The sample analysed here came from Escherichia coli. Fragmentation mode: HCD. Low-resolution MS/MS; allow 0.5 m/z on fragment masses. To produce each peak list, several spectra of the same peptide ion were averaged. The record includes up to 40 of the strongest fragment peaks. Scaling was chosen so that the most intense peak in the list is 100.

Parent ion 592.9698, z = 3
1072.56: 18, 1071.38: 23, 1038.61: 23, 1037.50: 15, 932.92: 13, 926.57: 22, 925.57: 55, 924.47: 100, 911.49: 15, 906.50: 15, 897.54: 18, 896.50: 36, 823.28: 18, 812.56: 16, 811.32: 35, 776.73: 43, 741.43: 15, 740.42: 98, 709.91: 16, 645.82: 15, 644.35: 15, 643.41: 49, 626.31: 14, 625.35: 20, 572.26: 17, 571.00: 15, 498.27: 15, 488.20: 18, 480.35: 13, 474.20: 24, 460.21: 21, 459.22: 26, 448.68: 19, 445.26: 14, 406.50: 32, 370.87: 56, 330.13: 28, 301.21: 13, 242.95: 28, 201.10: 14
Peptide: TLC(+57.02)LHEGIIPALESSH (confidence 0.99)
Modifications: carbamidomethylation on C3
Formula: C77H125N21O25S
Backbone bonds with an ion: 9 of 15
Stretches of unproven order: T1-L4, E6-G7, S14-H16
Ions assigned: {"y3": 330.13, "y7++": 370.87, "b7++": 406.50, "y4": 459.22, "b4": 488.20, "y5": 572.26, "b5": 625.35, "y6": 643.41, "y6 isotope": 644.35, "y12++": 645.82, "y7": 740.42, "y7 isotope": 741.43, "b7 or b15++": 811.32, "b8-H2O": 906.50, "b8": 924.47, "b8 isotope": 925.57, "b9": 1037.50}